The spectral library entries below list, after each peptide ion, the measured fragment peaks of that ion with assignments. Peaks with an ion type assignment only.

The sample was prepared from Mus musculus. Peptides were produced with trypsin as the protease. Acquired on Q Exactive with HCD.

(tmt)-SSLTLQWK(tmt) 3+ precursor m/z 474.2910
101.071	24	imm(Q)
159.091	44	imm(W)
230.170	75	intact tag
242.149	5	int. LQ
273.167	12	y2-NH3(2+)
317.202	12	b1
376.241	5	a2
376.275	100	y1
386.222	4	b2-H2O
404.234	41	b2
489.324	16	a3
499.308	3	b3-H2O
517.318	52	b3
562.354	63	y2
590.370	12	a4
600.354	50	b4-H2O
618.365	67	b4
673.386	22	y3-NH3
690.412	14	y3
703.450	5	a5
713.437	4	b5-H2O
731.446	8	b5
859.506	4	b6
Probability correct: 99%